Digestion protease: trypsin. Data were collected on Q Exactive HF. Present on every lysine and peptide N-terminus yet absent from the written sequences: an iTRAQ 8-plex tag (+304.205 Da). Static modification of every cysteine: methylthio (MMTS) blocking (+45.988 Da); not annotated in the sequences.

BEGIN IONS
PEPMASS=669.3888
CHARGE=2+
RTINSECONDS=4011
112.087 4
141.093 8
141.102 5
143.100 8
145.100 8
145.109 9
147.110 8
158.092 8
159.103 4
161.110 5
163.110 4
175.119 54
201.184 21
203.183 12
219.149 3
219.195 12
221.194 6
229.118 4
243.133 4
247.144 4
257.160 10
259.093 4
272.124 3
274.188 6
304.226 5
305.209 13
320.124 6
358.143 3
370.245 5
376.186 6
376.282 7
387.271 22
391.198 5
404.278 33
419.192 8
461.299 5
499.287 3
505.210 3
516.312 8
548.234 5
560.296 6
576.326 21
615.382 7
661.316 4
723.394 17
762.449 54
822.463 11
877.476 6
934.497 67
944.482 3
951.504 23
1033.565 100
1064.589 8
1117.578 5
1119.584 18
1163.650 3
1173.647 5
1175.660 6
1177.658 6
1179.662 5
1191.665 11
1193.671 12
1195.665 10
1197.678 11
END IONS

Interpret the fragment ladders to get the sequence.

Charge 2+ and m/z 669.3888 put the neutral mass of the precursor at 1336.763 Da.

Reading from the C-terminal end, the y series starts at water plus a proton (19.018):
y1 175.119: +156.101 = R
y2 274.188: +99.069 = V
y3 387.271: +113.083 = L/I
y4 516.312: +129.041 = E
y5 615.382: +99.070 = V
y6 762.449: +147.067 = F
y7 877.476: +115.027 = D
y8 934.497: +57.021 = G
End of the y ladder to MH+: 403.27 = V with the terminal +304.21

From the N-terminus, the b series, with one proton (1.007) as its origin:
b1 404.278: +403.271 = V with the terminal +304.21
b2 461.299: +57.021 = G
b3 576.326: +115.027 = D
b4 723.394: +147.068 = F
b5 822.463: +99.069 = V
b6 951.504: +129.041 = E
b7 1064.589: +113.085 = L/I
b8 1163.650: +99.061 = V
What remains between the final b ion and the whole peptide (MH+, less water)? 156.11 = R

Record: peptide VGDFVELVR, matched; mass 1336.766 Da, calculated. Note that the steps do not separate L from I.

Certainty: 99%
Annotation: 112.087 is Imm-R-NH3, 158.092 is y1-NH3, 175.119 is y1, 219.149 is int(FV-CO), 229.118 is int(VE), 243.133 is int(EL), 247.144 is int(FV), 257.160 is y2-NH3, 274.188 is y2, 305.209 is cleaved tag, 320.124 is int(GDF), 370.245 is y3-NH3, 376.186 is int(FVE), 376.282 is a1, 387.271 is y3, 404.278 is b1, 419.192 is int(GDFV), 461.299 is b2, 499.287 is y4-NH3, 516.312 is y4, 576.326 is b3, 615.382 is y5, 723.394 is b4, 762.449 is y6, 822.463 is b5, 877.476 is y7, 934.497 is y8, 951.504 is b6, 1064.589 is b7, 1163.650 is b8